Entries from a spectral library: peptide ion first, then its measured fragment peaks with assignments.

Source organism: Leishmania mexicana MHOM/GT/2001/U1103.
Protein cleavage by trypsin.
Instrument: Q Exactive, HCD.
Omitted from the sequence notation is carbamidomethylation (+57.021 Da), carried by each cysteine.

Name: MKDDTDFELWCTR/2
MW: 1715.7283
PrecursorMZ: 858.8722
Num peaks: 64
183.113 75
186.087 41
202.082 101
212.103 96
226.119 154
229.118 95
230.114 97
240.097 76
243.116 68 b2-NH3
253.166 185
254.114 39
260.142 121 b2
267.134 43
272.124 140
273.120 38
276.166 87 y2
277.118 70 internal FE
299.135 37
341.146 34
342.139 86
352.161 69
357.175 39
359.155 79 internal KDD
375.168 170 b3
387.147 66
413.176 44
419.169 140 y3-NH3
436.197 230 y3
447.133 42 internal DDTD
484.216 42
490.194 35 b4
528.276 98
555.251 36
572.808 67
605.250 94 y4-NH3
622.277 407 y4
691.335 87
701.314 38
706.258 35
723.243 41
735.361 470 y5
750.397 164
753.373 105
782.893 88
814.396 37
826.907 493
864.404 296 y6
903.418 192
962.484 120
1011.474 825 y7
1042.492 65
1125.532 110
1126.501 409 y8
1171.563 71
1183.523 37
1227.547 464 y9
1237.541 39
1254.586 38
1325.547 36 y10-NH3
1342.570 336 y10
1383.615 104
1439.601 86 y11-H2O
1440.589 94
1457.598 999 y11
ID confidence: 99%

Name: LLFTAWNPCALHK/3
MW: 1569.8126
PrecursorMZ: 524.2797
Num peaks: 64
187.087 179
199.180 955 a2
214.098 42
215.139 102
221.128 233
227.175 285 b2
230.095 89
230.129 139
231.113 639
233.165 208
238.118 78
243.134 62
249.122 125
251.150 168
257.161 84
258.092 152
258.123 160
260.197 69
261.159 76
266.161 251 y2-H2O
272.171 487
274.119 101
274.188 70
284.103 253
284.171 454 y2
286.140 164
301.129 167
302.117 44
302.149 260
322.187 72 internal ALH
329.127 375 internal PCA
397.255 152 y3
414.216 102
415.230 38
430.276 475
442.211 193 internal PCAL
444.222 75
468.292 117 y4
482.221 86 internal CALH
500.235 69
502.297 35
551.276 159
559.348 42
573.336 115
577.347 593
579.270 219 internal PCALH
597.280 139
603.303 159
628.322 135 y5
660.388 78
674.340 133
693.316 38
707.364 89
725.376 999 y6
763.424 453
821.405 97
822.400 138
839.420 289 y7
878.451 244
935.471 494
1025.496 116 y8
1026.494 116 y8+i
1096.532 76 y9
1097.547 82
ID confidence: 99%

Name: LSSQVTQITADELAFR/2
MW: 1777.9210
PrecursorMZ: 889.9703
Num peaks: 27
201.123 285 b2
216.098 325 internal SQ
230.113 109 internal TQ
238.118 88
256.128 65
270.145 66 b3-H2O
287.171 82
305.183 70
311.173 93
329.185 72
365.243 78
393.228 64 y3
398.209 99
416.214 104 b4
506.306 115 y4
549.304 88
635.351 422 y5
821.413 126 y7
860.459 89
922.461 667 y8
1035.546 530 y9
1145.580 102
1163.604 113 y10
1264.656 999 y11
1363.714 318 y12
1364.740 105
1784.836 87
ID confidence: 99%

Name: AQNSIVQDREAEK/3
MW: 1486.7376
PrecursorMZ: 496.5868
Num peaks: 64
181.061 50
183.077 387 b2-NH3
183.112 79 internal SI-H2O
184.070 82 internal NS-H2O
185.165 75
200.103 357 b2
201.123 117 internal SI
202.082 299 internal NS
225.098 28
226.082 64
228.134 50 internal VQ
240.135 64
258.145 136 y2-H2O
269.161 47
270.145 57
276.155 71 y2
295.103 64
297.155 180 internal NSI-H2O
298.140 75
313.115 100
315.166 209 internal NSI
347.192 61 y3
363.167 53
380.193 100
381.176 156
384.149 27 b4-NH3
398.205 89
408.189 47
426.198 78
438.214 52 y7²⁺
458.227 64 y4-H2O
486.230 49 internal REAE
487.749 148 y8²⁺
504.239 95
544.289 45 y9²⁺
601.262 67
619.265 46
628.301 45
632.337 220 y5
699.346 63
701.325 27
729.315 133
747.356 332 y6
800.387 103
828.388 172
846.395 220
857.414 159 y7-H2O
858.398 198 y7-NH3
875.421 618 y7
939.452 27
941.461 62
956.487 97 y8-H2O
957.466 124 y8-NH3
974.489 999 y8
984.471 95
985.495 47
1000.507 27
1028.501 73
1087.581 141 y9
1114.543 61
1142.547 47
1174.596 53 y10
1175.615 27
1253.575 46
ID confidence: 99%